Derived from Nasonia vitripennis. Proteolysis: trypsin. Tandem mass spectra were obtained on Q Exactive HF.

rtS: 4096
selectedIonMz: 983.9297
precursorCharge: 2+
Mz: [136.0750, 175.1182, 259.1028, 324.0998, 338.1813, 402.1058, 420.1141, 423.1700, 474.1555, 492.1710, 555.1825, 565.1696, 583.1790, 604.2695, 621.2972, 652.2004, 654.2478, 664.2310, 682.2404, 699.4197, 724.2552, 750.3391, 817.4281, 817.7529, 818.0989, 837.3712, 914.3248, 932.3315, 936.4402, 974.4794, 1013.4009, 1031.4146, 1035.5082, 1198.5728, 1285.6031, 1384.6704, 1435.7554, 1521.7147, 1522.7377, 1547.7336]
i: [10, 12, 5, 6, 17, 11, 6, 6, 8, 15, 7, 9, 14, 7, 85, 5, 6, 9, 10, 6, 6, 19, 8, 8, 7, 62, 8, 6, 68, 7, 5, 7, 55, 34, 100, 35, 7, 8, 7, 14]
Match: DGSC[Carbamidomethyl]YVSYVVSEPGEYR (prob. 99%)
Modified residues: carbamidomethylation on C4
Formula: C85H123N21O31S
Monoisotopic mass: 1965.8415 Da
Intensity explained: 83%
Backbone bonds with an ion: 11 of 16
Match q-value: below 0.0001
Precursor neutral mass: 1965.845 Da
Annotation: 136.08 is immonium Y, 175.12 is y1, 324.10 is int. C[Carbamidomethyl]Y, 338.18 is y2, 402.11 is b4-H2O, 420.11 is b4, 423.17 is int. C[Carbamidomethyl]YV, 555.18 is a5, 565.17 is b5-H2O, 583.18 is b5, 604.27 is y5-NH3, 621.30 is y5, 664.23 is b6-H2O, 750.34 is y6, 837.37 is y7, 914.32 is b8-H2O, 936.44 is y8, 1013.40 is b9-H2O, 1031.41 is b9, 1035.51 is y9, 1198.57 is y10, 1285.60 is y11, 1384.67 is y12, 1547.73 is y13